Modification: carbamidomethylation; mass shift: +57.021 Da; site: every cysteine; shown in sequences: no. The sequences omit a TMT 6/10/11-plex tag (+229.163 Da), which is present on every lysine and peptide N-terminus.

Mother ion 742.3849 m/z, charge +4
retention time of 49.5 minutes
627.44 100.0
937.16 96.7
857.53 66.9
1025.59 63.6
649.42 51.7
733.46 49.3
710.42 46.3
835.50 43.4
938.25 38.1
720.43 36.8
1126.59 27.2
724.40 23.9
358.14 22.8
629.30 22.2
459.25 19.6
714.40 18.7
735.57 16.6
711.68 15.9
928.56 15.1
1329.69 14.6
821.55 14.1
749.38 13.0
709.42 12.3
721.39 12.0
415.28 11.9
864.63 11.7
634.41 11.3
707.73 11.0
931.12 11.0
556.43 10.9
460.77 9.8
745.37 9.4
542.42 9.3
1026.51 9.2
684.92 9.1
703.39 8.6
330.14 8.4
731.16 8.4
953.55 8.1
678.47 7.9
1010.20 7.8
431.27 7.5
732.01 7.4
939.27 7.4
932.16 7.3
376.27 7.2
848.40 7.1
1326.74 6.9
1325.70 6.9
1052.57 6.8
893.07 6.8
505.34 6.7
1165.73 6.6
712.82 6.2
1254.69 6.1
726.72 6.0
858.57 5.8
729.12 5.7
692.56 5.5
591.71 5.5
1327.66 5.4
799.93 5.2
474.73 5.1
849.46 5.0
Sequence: KNSCYADGDEDYKVEEK
Estimated confidence: firm
PTMs: only the fixed ones
Calculated mass: 2965.5150 Da
Matched intensity: 41%
Backbone bonds with an ion: 11 of 16
Taxon: Homo sapiens
Stretches of unproven order: K1-C4, G8-D9, Y12-K13
Fragment matches: 376.27 = y1 | 474.73 = b4(2+) | 505.34 = y2 | 556.43 = b5(2+) | 627.44 = y6(2+) | 634.41 = y3 | 649.42 = b7(2+) | 684.92 = y7(2+) | 733.46 = y4 | 735.57 = b9(2+) | 745.37 = b13(3+) | 749.38 = y8(2+) | 799.93 = b10(2+) | 821.55 = b15(3+) | 835.50 = y10(2+) | 848.40 = b11-18(2+) | 857.53 = b11(2+) | 864.63 = b16(3+) | 893.07 = y11(2+) | 928.56 = y12(2+) | 1010.20 = y13(2+) | 1165.73 = b6-17

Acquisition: Sample source (organism): Homo sapiens. Recorded for this sample: fraction: 18. Peptides were generated by digestion with trypsin. Which instrument and fragmentation? Orbitrap Fusion Lumos and CID. Low-resolution MS/MS; allow 0.5 m/z on fragment masses.